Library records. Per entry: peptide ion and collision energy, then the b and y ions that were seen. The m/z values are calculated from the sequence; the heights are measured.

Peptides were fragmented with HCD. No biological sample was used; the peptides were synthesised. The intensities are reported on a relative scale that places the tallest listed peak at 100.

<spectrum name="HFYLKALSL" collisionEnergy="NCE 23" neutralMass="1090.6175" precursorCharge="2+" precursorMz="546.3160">
<masses>807.497 285.135 437.253 954.566 110.071 219.134 480.769 873.498 760.414 689.377 644.434 561.282 448.198 531.350 132.102 332.218 380.711 403.255</masses>
<heights>100 98 56 48 43 34 33 24 17 15 15 15 13 9 7 6 4 3</heights>
<label>"y_7" "b_2" "b_7++" "y_8" "Imm-H" "y_2" "b_8++" "b_7" "b_6" "b_5" "y_6" "b_4" "b_3" "y_5" "y_1" "y_3" "b_6++" "y_4"</label>
</spectrum>

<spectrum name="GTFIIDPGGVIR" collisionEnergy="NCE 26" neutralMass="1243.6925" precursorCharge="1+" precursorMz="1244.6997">
<masses>598.367 175.119 957.504 1070.588 713.394 419.229 288.203</masses>
<heights>100 2 1 1 1 1 1</heights>
<label>"y_6" "y_1" "b_10" "b_11" "y_7" "b_4" "y_2"</label>
</spectrum>

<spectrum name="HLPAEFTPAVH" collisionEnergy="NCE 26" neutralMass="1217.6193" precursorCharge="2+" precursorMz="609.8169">
<masses>968.484 251.150 156.077 423.235 1063.557 484.745 541.287 964.489 796.399 255.145 1081.568 524.283 671.351 871.431 800.394 548.283 695.351 447.229 419.240 532.282 482.748 326.182 398.703</masses>
<heights>100 94 24 14 11 7 5 3 3 3 2 2 2 2 2 1 1 1 1 1 1 1 1</heights>
<label>"y_9" "b_2" "y_1" "y_4" "b_10" "y_9++" "y_10++" "b_9" "b_7" "y_2" "y_10" "y_5" "y_6" "y_8" "y_7" "b_5" "b_6" "b_8++" "b_4" "b_10++" "b_9++" "y_3" "b_7++"</label>
</spectrum>

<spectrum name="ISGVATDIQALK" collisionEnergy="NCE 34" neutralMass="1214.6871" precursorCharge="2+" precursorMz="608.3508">
<masses>859.488 1102.610 788.451 1015.578 201.123 572.377 258.145 459.293 687.404 331.234 147.113 958.557 260.197 357.213 644.325 956.505 757.409 394.729 479.782 885.468</masses>
<heights>100 45 44 43 38 25 23 20 19 17 8 8 7 6 4 2 1 1 1 1</heights>
<label>"y_8" "y_11" "y_7" "y_10" "b_2" "y_5" "b_3" "y_4" "y_6" "y_3" "y_1" "y_9" "y_2" "b_4" "b_7" "b_10" "b_8" "y_7++" "y_9++" "b_9"</label>
</spectrum>

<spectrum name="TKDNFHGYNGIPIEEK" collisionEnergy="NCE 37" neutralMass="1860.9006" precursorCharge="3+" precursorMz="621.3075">
<masses>615.335 147.113 276.155 405.198 567.752 518.282 308.171 1134.496 230.150 372.177 743.347 1119.568 785.440 400.688 628.817 624.294 899.483 1247.580 800.369 345.177 728.419 539.241 606.288 1062.547 816.886 672.820 459.220 963.432 1077.475 1256.627 482.220</masses>
<heights>100 22 21 21 13 12 11 9 8 7 6 6 5 5 5 4 4 4 4 3 3 3 3 2 2 2 2 2 1 1 1</heights>
<label>"y_5" "y_1" "y_2" "y_3" "b_10++" "y_4" "y_5++" "b_10" "b_2" "b_6++" "b_6" "y_10" "y_7" "b_7++" "y_11++" "b_11++" "y_8" "b_11" "b_7" "b_3" "y_6" "b_9++" "b_5" "y_9" "y_14++" "b_12++" "b_4" "b_8" "b_9" "y_11" "b_8++"</label>
</spectrum>

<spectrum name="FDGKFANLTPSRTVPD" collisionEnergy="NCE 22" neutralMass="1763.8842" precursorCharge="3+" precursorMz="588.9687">
<masses>771.400 767.904 231.098 386.203 497.753 447.229 134.045 893.452 809.415 872.447 816.431 994.499 780.367</masses>
<heights>100 64 60 39 30 21 14 13 10 9 9 8 8</heights>
<label>"y_7" "b_14++" "y_2" "y_7++" "b_9++" "b_8++" "y_1" "b_8" "y_15++" "y_8" "b_15++" "b_9" "b_7"</label>
</spectrum>

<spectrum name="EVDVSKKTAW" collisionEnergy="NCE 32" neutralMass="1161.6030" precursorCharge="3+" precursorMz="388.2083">
<masses>720.404 205.097 467.753 360.706 505.277 633.372 410.240 276.134 317.190</masses>
<heights>100 77 69 63 54 30 30 14 5</heights>
<label>"y_6" "y_1" "y_8++" "y_6++" "y_4" "y_5" "y_7++" "y_2" "y_5++"</label>
</spectrum>

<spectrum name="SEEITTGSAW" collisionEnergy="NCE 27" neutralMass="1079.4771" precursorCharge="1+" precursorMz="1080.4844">
<masses>346.124 622.283 521.235 459.209 560.256 805.357 876.395 217.082 718.325 661.304 276.134 205.097 735.367 420.188 363.166 864.410</masses>
<heights>100 56 52 44 40 31 23 22 20 17 16 11 10 9 6 3</heights>
<label>"b_3" "y_6" "y_5" "b_4" "b_5" "b_8" "b_9" "b_2" "b_7" "b_6" "y_2" "y_1" "y_7" "y_4" "y_3" "y_8"</label>
</spectrum>

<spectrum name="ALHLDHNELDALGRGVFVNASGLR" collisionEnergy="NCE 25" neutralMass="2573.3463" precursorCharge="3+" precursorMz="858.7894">
<masses>322.187 708.907 1070.548 1013.035 1127.090 550.298 435.271 1158.554 944.505 175.119 1072.056 687.357 863.473 887.484 930.443 778.402 1019.563 616.847 1043.527 822.963 617.337 801.400 185.128</masses>
<heights>100 97 82 72 71 44 43 25 19 13 12 11 11 11 9 9 9 9 8 7 7 7 5</heights>
<label>"b_3" "y_14++" "y_20++" "y_19++" "y_21++" "b_5" "b_4" "b_10" "y_18++" "y_1" "b_20++" "b_6" "y_8" "y_17++" "b_8" "b_14++" "y_10" "y_12++" "b_9" "y_16++" "y_6" "b_7" "b_2"</label>
</spectrum>